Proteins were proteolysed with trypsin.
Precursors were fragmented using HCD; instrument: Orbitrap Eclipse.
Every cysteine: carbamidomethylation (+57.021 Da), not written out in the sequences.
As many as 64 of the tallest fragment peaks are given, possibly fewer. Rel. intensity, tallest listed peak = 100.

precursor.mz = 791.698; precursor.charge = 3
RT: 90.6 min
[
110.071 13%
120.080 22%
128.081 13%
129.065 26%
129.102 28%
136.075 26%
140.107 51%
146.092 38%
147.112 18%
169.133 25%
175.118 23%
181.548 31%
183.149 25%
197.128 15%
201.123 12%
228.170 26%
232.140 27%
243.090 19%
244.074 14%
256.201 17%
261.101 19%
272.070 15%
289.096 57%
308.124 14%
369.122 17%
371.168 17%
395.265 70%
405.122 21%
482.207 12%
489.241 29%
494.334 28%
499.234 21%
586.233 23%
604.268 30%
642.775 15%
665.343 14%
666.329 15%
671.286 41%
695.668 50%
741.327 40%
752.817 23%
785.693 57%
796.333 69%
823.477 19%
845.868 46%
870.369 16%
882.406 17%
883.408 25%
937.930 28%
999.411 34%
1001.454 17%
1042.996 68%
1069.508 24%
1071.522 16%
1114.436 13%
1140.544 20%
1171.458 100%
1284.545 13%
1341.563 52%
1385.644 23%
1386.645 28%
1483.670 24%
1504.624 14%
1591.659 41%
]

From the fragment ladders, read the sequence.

Converting the precursor at m/z 791.698 (3+) to neutral mass gives 2372.072 Da.

The y ions, taken from the C-terminus, build up from water plus a proton (19.018):
y1 175.118: +156.100 = R
y2 232.140: +57.022 = G
y4 489.241: +257.101 = maybe A + W, or C(+57.02) + P, or E + Q; order not shown
y5 604.268: +115.027 = D
y6 741.327: +137.059 = H
y7 870.369: +129.042 = E
y8 999.411: +129.042 = E
y9 1114.436: +115.025 = D
y10 1171.458: +57.022 = G
y11 1284.545: +113.087 = L/I
y12 1341.563: +57.018 = G
y13 1504.624: +163.061 = Y
y14 1591.659: +87.035 = S
What remains between the final y ion and the whole peptide (MH+)? 781.42 = a gap (residues unknown)

Here is the b series, read from the N-terminus and starting from a proton (1.007):
b2 289.096: +288.089 = maybe C(+57.02) + Q; order not shown
b4 499.234: +210.138 = maybe L/I + P; order not shown

Joining the ladders at b 499.234 and y 1591.659: 283.19 = a gap (residues unknown)

Result: (288.089 Da)(210.138 Da)(283.19 Da)SYGLGDEEHD(257.101 Da)GR, incomplete where a mass is shown. L stands for leucine or isoleucine, which have the same mass.

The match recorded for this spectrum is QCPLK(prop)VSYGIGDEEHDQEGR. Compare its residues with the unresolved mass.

QC(cam) weighs 288.089, for the gap of 288.089.
PL weighs 210.137, for the gap of 210.138.
K(prop)V weighs 283.190, for the gap of 283.19.
QE weighs 257.101, for the gap of 257.101.
Whole peptide: calculated 2372.070 Da, measured 2372.072.

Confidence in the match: probable, 90%
Peak identities:
  110.07 immonium H
  136.08 immonium Y
  175.12 y1
  232.14 y2
  261.10 a2
  272.07 b2-NH3
  289.10 b2
  308.12 internal SYG
  369.12 b3-NH3
  371.17 y6^2
  395.27 internal PLK(prop)
  482.21 b4-NH3
  489.24 y4
  494.33 internal PLK(prop)V
  499.23 b4
  586.23 y10^2
  604.27 y5
  642.78 y11^2
  665.34 b5-H2O
  666.33 b5-NH3
  671.29 y12^2
  695.67 y18^3
  741.33 y6
  752.82 y13^2
  785.69 prec-H2O^3
  796.33 y14^2
  845.87 y15^2
  870.37 y7
  937.93 y16^2
  999.41 y8
  1043.00 y18^2
  1071.52 b9-H2O
  1114.44 y9
  1171.46 y10
  1284.55 y11
  1341.56 y12
  1504.62 y13
  1591.66 y14